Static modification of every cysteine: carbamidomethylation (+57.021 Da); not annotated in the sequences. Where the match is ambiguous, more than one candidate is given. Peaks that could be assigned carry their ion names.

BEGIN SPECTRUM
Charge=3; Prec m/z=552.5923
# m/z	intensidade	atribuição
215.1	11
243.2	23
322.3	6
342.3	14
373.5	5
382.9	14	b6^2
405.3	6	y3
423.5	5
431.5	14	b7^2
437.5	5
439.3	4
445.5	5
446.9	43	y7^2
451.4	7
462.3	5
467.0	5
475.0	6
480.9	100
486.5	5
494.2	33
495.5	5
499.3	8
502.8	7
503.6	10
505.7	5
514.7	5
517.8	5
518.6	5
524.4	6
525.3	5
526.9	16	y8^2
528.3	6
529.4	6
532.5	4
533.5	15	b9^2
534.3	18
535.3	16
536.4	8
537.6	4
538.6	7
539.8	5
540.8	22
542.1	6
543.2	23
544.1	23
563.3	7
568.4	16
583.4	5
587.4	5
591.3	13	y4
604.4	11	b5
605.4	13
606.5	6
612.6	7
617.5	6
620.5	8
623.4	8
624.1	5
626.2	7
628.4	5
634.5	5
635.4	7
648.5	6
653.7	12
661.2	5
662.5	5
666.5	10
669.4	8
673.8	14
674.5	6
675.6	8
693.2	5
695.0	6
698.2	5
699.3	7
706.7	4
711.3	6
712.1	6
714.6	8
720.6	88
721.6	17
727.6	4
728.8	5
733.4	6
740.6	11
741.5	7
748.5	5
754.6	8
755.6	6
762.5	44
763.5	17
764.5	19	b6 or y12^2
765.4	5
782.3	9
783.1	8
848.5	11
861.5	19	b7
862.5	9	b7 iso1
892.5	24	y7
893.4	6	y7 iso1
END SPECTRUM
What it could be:
#1 QYQALCPGFWTER (prob. 0.98)
Formula: C75H106N20O21S | Backbone bonds with an ion: 5 of 12 | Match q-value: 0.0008 | Precursor neutral mass: 1654.755 Da | Order not fixed by the main ion series: Q1-L5, G8-F9, T11-R13

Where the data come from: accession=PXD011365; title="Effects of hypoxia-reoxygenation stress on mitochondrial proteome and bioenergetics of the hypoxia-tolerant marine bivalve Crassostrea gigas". The sample is from Magallana gigas. Recorded for this sample: material: gill mitochondria; extract: phosphoprotein-enriched mitochondrial proteins. Enzyme used for proteolysis: trypsin. Expect fragment mass errors of up to 0.5 m/z.